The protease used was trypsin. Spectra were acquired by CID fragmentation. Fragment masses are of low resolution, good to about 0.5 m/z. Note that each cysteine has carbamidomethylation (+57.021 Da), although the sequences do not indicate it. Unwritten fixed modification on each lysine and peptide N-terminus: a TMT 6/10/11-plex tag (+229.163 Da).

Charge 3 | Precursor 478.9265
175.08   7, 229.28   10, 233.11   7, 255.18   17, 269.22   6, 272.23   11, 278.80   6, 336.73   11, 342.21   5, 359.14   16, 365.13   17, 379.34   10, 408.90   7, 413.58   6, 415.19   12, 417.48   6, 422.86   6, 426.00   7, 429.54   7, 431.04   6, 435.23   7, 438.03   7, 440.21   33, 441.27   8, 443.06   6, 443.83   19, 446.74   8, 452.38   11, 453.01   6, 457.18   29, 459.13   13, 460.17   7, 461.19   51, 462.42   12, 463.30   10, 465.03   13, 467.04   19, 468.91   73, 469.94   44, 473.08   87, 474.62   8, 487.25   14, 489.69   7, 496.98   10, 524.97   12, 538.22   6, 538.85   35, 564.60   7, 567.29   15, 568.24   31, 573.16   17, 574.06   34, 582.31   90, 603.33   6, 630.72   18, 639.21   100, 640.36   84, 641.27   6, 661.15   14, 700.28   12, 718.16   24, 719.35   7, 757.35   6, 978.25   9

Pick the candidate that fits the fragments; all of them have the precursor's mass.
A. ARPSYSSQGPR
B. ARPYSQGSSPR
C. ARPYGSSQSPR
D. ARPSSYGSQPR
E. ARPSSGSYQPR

Chosen: C (ARPYGSSQSPR).

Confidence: firm
Peak assignments: b9++ at 582.31; prec-H2O+++ at 473.08; b8++ at 538.85; y5 at 574.06; b2-NH3 at 440.21; y10++ at 568.24; b2 at 457.18; y7 at 718.16; b10++ at 630.72; b9-H2O++ at 573.16; y3 at 359.14; y4 at 487.25; y6 at 661.15; b4-NH3 or y7-H2O at 700.28; y2 at 272.23; b2++ at 229.28; y9 at 978.25; b7++ at 474.62; y9++ at 489.69; y1 at 175.08; y7 13C at 719.35; b6++ at 431.04